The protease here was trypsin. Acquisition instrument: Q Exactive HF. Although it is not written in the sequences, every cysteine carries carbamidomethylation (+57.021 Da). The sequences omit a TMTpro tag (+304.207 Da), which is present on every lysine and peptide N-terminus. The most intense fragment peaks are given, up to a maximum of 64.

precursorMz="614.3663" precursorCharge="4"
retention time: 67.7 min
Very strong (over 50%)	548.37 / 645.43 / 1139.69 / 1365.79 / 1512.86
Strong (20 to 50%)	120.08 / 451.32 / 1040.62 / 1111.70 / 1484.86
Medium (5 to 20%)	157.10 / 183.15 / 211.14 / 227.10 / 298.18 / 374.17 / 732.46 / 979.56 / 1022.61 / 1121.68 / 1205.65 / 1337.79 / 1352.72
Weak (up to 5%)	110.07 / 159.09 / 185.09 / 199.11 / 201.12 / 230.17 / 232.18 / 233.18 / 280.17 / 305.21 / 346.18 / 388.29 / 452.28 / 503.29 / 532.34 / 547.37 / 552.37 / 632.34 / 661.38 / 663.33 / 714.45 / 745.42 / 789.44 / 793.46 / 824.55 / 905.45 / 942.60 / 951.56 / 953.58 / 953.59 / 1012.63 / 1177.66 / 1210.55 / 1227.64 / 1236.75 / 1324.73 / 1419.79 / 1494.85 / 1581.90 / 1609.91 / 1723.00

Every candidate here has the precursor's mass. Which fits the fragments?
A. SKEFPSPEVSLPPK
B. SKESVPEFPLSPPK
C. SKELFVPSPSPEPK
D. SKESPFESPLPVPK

SKESVPEFPLSPPK, choice B.

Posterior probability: 99%
Fragment matches: 120.08 = immonium F | 157.10 = int SP-CO | 183.15 = int PL-CO | 185.09 = int SP | 199.11 = int PE-CO | 201.12 = int LS | 211.14 = int PL | 227.10 = int PE | 280.17 = int PLS-H2O | 298.18 = int PLS | 305.21 = whole tag | 374.17 = int PEF | 451.32 = y1 | 548.37 = y2 | 645.43 = y3 | 714.45 = y4-H2O | 732.46 = y4 | 824.55 = b2 | 942.60 = y6 | 953.59 = b3 | 1012.63 = a4 | 1022.61 = b4-H2O | 1040.62 = b4 | 1111.70 = a5 | 1121.68 = b5-H2O | 1139.69 = b5 | 1236.75 = b6 | 1337.79 = a7 | 1365.79 = b7 | 1484.86 = a8 | 1494.85 = b8-H2O | 1512.86 = b8 | 1609.91 = b9 | 1723.00 = b10